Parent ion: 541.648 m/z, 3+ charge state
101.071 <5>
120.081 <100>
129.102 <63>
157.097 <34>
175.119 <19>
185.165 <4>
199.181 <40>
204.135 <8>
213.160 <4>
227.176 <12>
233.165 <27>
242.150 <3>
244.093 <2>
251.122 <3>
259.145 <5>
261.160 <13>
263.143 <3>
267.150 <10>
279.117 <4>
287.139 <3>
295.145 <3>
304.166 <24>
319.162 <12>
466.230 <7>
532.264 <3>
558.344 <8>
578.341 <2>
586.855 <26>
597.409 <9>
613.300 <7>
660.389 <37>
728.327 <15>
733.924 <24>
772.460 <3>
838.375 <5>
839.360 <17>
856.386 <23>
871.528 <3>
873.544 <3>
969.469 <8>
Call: (+43.01)-LFFGPQHRPVILR, probability 0.99
Modifications: carbamylation on the N-terminus | Monoisotopic mass: 1621.9205 Da | Bond coverage: 6 of 12 | Source protein: Fermitin family homolog 3 (FERMT3, Q86UX7) | Location: 91-103 | Measured neutral mass: 1621.922 Da | Residues whose order the peaks leave open: P5-R8, P9-L12
Identified fragments: 101.071 = imm Q | 120.081 = imm F | 129.102 = a1 | 157.097 = b1 | 175.119 = y1 | 185.165 = internal VI-CO | 199.181 = internal IL-CO | 213.160 = internal VI | 227.176 = internal IL | 267.150 = internal FF-CO | 295.145 = internal FF | 304.166 = b2 | 558.344 = y9 2+ | 578.341 = y10-NH3 2+ | 586.855 = y10 2+ | 597.409 = y5 | 660.389 = y11 2+ | 733.924 = y12 2+ | 873.544 = y7-NH3

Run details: Taxon: Homo sapiens. The sample: clinical group: histologically normal; time: adult; material: platelets; extract: basic reversed-phase peptide fractionation; method: basic reversed-phase fractionation, LTQ Orbitrap Velos; fraction: 03. The protease here was trypsin. Which fragmentation method? HCD.